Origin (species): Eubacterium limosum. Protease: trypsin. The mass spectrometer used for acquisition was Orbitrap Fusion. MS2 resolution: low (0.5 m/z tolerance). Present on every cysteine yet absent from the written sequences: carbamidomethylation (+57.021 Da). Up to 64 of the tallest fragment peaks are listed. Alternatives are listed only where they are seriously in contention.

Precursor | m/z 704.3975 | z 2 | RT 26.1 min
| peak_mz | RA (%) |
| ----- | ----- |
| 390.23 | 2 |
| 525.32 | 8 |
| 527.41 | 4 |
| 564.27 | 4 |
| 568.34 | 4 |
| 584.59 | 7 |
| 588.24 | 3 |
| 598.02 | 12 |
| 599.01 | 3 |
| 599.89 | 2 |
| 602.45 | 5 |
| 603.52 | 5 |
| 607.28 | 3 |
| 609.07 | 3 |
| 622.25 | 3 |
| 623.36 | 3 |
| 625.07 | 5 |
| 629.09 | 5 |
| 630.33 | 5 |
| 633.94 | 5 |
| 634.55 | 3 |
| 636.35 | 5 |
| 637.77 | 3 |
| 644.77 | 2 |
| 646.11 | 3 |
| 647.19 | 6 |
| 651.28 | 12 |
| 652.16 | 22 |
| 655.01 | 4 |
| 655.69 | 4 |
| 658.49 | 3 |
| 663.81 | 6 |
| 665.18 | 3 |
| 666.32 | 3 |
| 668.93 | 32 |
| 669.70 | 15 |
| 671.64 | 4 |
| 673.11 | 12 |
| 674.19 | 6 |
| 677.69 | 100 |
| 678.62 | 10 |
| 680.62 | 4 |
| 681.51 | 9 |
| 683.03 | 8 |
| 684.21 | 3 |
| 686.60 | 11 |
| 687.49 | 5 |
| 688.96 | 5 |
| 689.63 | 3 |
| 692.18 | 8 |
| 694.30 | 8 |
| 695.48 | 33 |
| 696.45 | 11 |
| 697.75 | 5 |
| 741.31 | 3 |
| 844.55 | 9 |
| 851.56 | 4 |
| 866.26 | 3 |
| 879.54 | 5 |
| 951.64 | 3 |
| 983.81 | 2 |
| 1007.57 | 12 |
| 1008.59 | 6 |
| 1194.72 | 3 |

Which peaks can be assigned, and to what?
390.23 (y4); 602.45 (y6 +VL); 844.55 (y8 +EL); 1007.57 (y9 +Y); 668.93 (y12^2 +SNK); 564.27 (b5); 695.48 (prec-H2O^2); 1008.59 (y9+i)

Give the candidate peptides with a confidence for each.
ASNKYELVLATAK (99%)

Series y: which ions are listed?
y4, y6, y8, y9 and y12.

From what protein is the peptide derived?
DNA-directed RNA polymerase subunit omega (rpoZ, A0AAC9QUC9), residues 26 to 38.

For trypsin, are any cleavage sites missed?
The count is 1, after K4.